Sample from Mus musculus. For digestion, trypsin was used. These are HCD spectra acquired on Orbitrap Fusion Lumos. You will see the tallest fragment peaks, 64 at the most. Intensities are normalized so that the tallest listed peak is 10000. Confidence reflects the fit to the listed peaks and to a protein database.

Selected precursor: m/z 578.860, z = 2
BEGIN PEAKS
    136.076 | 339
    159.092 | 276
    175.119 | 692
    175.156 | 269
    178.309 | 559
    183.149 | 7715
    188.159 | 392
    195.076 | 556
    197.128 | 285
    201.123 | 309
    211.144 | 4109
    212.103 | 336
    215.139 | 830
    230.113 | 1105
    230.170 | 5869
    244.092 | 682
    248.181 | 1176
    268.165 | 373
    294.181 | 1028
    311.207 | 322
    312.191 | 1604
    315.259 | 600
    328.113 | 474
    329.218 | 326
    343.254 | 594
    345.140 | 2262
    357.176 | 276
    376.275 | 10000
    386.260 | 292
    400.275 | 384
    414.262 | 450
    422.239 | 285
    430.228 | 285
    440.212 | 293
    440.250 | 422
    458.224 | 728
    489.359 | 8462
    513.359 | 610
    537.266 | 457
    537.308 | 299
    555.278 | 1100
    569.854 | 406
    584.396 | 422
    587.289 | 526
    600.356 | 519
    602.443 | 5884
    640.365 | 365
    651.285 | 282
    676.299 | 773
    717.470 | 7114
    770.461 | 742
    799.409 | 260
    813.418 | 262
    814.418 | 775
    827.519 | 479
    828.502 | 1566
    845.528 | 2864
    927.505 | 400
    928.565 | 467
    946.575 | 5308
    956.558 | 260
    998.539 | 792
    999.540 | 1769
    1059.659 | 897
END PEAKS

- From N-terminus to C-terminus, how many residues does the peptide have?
  8 amino acid residues.

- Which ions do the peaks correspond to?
  197.128 b2, 230.170 whole tag, 376.275 y1, 489.359 y2, 537.266 b5-H2O, 555.278 b5, 569.854 precursor-H2O++, 602.443 y3

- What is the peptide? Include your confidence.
    VPQETLLK(+229.16): fairly high

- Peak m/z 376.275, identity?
  For m/z 376.275, the assignment is y1: the last residue (K), charge 1+.